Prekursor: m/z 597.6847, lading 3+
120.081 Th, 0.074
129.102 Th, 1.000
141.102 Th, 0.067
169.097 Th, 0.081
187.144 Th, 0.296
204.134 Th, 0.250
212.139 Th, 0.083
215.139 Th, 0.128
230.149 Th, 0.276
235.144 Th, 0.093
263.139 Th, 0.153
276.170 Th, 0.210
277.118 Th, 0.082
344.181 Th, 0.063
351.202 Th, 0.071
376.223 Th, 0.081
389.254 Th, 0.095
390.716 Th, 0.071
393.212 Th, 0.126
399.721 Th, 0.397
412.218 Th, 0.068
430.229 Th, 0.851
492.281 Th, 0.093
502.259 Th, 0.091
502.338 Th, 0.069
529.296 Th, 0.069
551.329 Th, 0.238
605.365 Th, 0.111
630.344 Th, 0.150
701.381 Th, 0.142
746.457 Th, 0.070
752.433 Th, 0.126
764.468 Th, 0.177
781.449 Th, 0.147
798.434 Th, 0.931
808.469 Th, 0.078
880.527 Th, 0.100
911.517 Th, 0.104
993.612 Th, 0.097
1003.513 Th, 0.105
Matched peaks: [(204.134, "y2"), (430.229, "y4"), (529.296, "y5"), (630.344, "y6"), (701.381, "y7"), (798.434, "y8"), (399.721, "y8^2"), (911.517, "y9"), (781.449, "y14^2"), (230.149, "b2"), (393.212, "b3"), (492.281, "b4"), (605.365, "b5"), (752.433, "b6"), (880.527, "b7"), (993.612, "b8"), (129.102, "y1-H2O"), (412.218, "y4-H2O"), (390.716, "y8-H2O^2"), (212.139, "b2-H2O"), (141.102, "int PA-CO"), (169.097, "int PA"), (235.144, "int YV-CO"), (263.139, "int YV"), (276.170, "int FK"), (376.223, "int YVI"), (389.254, "int IFK"), (502.338, "int IFKI"), (120.081, "Imm-F")]
Proposed sequence: TKYVIFKIPATVPEGK (secure)
Formula: C86H139N19O22; Monoisotopic mass: 1790.0342 Da; Bond coverage: 12 of 15; Species: Homo sapiens; Precursor neutral mass: 1790.032 Da; Order not fixed by the main ion series: T1-K2, P13-E14, G15-K16

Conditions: The biological material was derived from Homo sapiens. Enzymatic digestion was performed using trypsin. Precursors were fragmented using HCD.